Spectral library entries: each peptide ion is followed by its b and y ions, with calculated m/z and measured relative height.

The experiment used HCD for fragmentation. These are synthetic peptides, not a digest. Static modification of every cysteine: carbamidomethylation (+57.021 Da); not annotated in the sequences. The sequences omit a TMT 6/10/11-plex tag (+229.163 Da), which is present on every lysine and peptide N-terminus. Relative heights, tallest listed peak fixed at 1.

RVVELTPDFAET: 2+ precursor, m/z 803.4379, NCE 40
120.066 <0.090> = y1
249.108 <0.010> = y2
386.271 <0.090> = b1
464.295 <0.220> = b6 2+
485.340 <0.020> = b2
512.821 <0.030> = b7 2+
570.335 <1.000> = b8 2+
584.408 <0.030> = b3
643.869 <0.070> = b9 2+
679.388 <0.020> = b10 2+
713.451 <0.180> = b4
826.535 <0.070> = b5
927.582 <0.090> = b6
1139.662 <0.240> = b8
1286.731 <0.020> = b9

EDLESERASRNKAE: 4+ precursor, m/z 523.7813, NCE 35
148.060 <0.050> = y1
219.098 <0.040> = y2
359.213 <0.050> = b1
387.561 <0.170> = y8 3+
423.753 <0.010> = y5 2+
430.576 <0.030> = y9 3+
459.586 <0.770> = y10 3+
467.269 <0.050> = y6 2+
468.242 <0.050> = b10 3+
474.240 <0.830> = b2
502.600 <0.010> = y11 3+
502.788 <0.200> = y7 2+
506.257 <0.070> = b11 3+
540.295 <1.000> = y12 3+
544.775 <0.050> = b7 2+
576.355 <0.030> = y3
578.638 <0.090> = y13 3+
580.293 <0.010> = b8 2+
580.839 <0.020> = y8 2+
587.324 <0.330> = b3
623.809 <0.020> = b9 2+
688.876 <0.020> = y10 2+
690.398 <0.040> = y4
716.366 <0.250> = b4
803.398 <0.020> = b5
932.441 <0.020> = b6

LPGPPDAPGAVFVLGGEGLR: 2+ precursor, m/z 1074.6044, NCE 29
175.119 <0.040> = y1
343.254 <1.000> = b1
345.224 <0.080> = y3
440.307 <0.040> = b2
497.328 <0.130> = b3
531.289 <0.020> = y5
588.310 <0.050> = y6
594.381 <0.020> = b4
701.394 <0.050> = y7
800.462 <0.030> = y8
806.461 <0.330> = b6
826.444 <0.530> = y17 2+
854.954 <0.050> = y18 2+
877.498 <0.080> = b7
903.481 <0.920> = y19 2+
947.531 <0.060> = y9
1046.599 <0.040> = y10
1102.609 <0.020> = b10
1117.636 <0.010> = y11
1174.658 <0.030> = y12
1201.678 <0.030> = b11
1271.711 <0.360> = y13
1342.748 <0.600> = y14
1348.746 <0.020> = b12
1447.815 <0.020> = b13
1457.775 <0.030> = y15
1554.828 <0.110> = y16
1560.899 <0.020> = b14
1651.880 <0.090> = y17
1708.902 <0.060> = y18
1805.954 <0.730> = y19
1974.090 <0.010> = b19

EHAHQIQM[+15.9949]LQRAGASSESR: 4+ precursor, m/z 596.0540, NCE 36
175.119 <0.170> = y1
248.639 <0.102> = b2 2+
262.151 <0.591> = y2
284.158 <0.034> = b3 2+
352.688 <0.580> = b4 2+
359.213 <0.170> = b1
416.717 <1.000> = b5 2+
460.731 <0.057> = y9 2+
473.259 <0.227> = b6 2+
478.226 <0.057> = y4
496.272 <0.489> = b2
524.760 <0.091> = y10 2+
537.288 <0.136> = b7 2+
539.954 <0.023> = b11 3+
565.258 <0.091> = y5
567.309 <0.909> = b3
581.302 <0.159> = y11 2+
605.636 <0.091> = y16 3+
606.319 <0.057> = b14 3+
610.806 <0.068> = b8 2+
629.315 <0.034> = y17 3+
636.295 <0.023> = y6
654.820 <0.068> = y12 2+
675.001 <0.023> = y18 3+
693.316 <0.125> = y7
704.368 <0.352> = b4
707.355 <0.034> = b17 3+
718.849 <0.261> = y13 2+
736.366 <0.023> = b18 3+
764.353 <0.159> = y8
775.391 <0.273> = y14 2+
809.428 <0.034> = b11 2+
832.426 <0.068> = b5
839.420 <0.261> = y15 2+
907.950 <0.023> = y16 2+
945.510 <0.023> = b6

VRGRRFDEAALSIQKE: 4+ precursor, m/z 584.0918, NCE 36
148.060 <0.082> = y1
285.526 <0.010> = b5 3+
317.192 <0.041> = y3 2+
372.891 <0.227> = b7 3+
373.734 <0.041> = y4 2+
415.905 <0.072> = b8 3+
427.785 <0.031> = b5 2+
439.584 <0.093> = b9 3+
463.263 <0.330> = b10 3+
485.340 <0.010> = b2
500.958 <0.268> = b11 3+
505.318 <1.000> = y2
529.969 <0.268> = b12 3+
558.833 <0.206> = b7 2+
567.663 <0.124> = b13 3+
610.350 <0.165> = b14 3+
623.354 <0.031> = b8 2+
633.377 <0.938> = y3
658.873 <0.062> = b9 2+
694.391 <0.247> = b10 2+
729.436 <0.093> = b15 3+
746.461 <0.155> = y4
750.933 <0.165> = b11 2+
794.449 <0.165> = b12 2+
833.493 <0.134> = y5
850.992 <0.093> = b13 2+
915.021 <0.010> = b14 2+

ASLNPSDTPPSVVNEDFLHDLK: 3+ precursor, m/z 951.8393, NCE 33
301.207 <0.070> = b1
371.226 <0.320> = y4 2+
376.276 <0.290> = y1
388.239 <0.170> = b2
427.768 <0.030> = y5 2+
489.360 <0.520> = y2
501.323 <0.200> = b3
558.816 <0.050> = y7 2+
604.387 <0.480> = y3
615.366 <1.000> = b4
680.359 <0.100> = y9 2+
729.893 <0.030> = y10 2+
741.446 <0.570> = y4
799.451 <0.080> = b6
822.943 <0.020> = y12 2+
854.530 <0.170> = y5
871.470 <0.090> = y13 2+
914.478 <0.660> = b7
919.996 <0.450> = y14 2+
970.520 <0.020> = y15 2+
1001.598 <0.170> = y6
1015.526 <0.830> = b8
1116.625 <0.130> = y7
1120.076 <0.020> = y18 2+
1245.668 <0.070> = y8
1296.663 <0.030> = b11
1359.711 <0.190> = y9
1395.732 <0.060> = b12
1458.779 <0.090> = y10
1494.800 <0.030> = b13
1741.932 <0.070> = y13

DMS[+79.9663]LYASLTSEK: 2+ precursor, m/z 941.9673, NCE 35
345.197 <0.690> = b1
376.276 <1.000> = y1
476.238 <0.340> = b2
505.318 <0.300> = y2
592.350 <0.380> = y3
693.398 <0.410> = y4
806.482 <0.240> = y5
919.383 <0.080> = b5
964.551 <0.390> = y7
1127.615 <0.260> = y8
1240.699 <0.130> = y9

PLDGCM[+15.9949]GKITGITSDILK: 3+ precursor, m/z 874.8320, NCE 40
327.223 <0.030> = b1
376.276 <0.990> = y1
440.307 <0.190> = b2
489.360 <0.380> = y2
555.334 <1.000> = b3
602.444 <0.490> = y3
612.355 <0.090> = b4
667.354 <0.050> = b8 2+
717.471 <0.120> = y4
723.896 <0.030> = b9 2+
772.386 <0.120> = b5
802.931 <0.050> = b11 2+
804.503 <0.210> = y5
824.026 <0.020> = y11 2+
852.537 <0.080> = y12 2+
859.473 <0.030> = b12 2+
905.551 <0.320> = y6
1011.026 <0.060> = b15 2+
1018.635 <0.070> = y7
1034.581 <0.030> = y15 2+
1067.568 <0.030> = b16 2+
1075.656 <0.210> = y8
1176.704 <0.280> = y9
1289.788 <0.100> = y10

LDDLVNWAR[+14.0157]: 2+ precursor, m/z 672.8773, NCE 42
189.135 <0.860> = y1
260.172 <0.080> = y2
343.254 <0.150> = b1
446.251 <0.070> = y3
458.281 <0.280> = b2
560.294 <0.070> = y4
573.308 <1.000> = b3
659.362 <0.070> = y5
686.392 <0.540> = b4
772.446 <0.300> = y6
785.461 <0.290> = b5
887.473 <0.160> = y7
899.504 <0.380> = b6
1002.500 <0.090> = y8
1085.583 <0.020> = b7
1156.620 <0.020> = b8

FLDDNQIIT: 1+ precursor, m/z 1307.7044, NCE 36
377.239 <0.650> = b1
490.323 <0.290> = b2
605.350 <0.680> = b3
720.377 <1.000> = b4
834.419 <0.570> = b5
962.478 <0.790> = b6
1075.562 <0.160> = b7
1188.646 <0.030> = b8

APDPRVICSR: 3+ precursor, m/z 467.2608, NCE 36
175.119 <0.040> = y1
301.207 <0.130> = b1
395.721 <0.020> = y6 2+
398.260 <0.010> = b2
422.182 <0.020> = y3
444.248 <1.000> = y7 2+
513.287 <0.520> = b3
535.266 <0.040> = y4
634.334 <0.090> = y5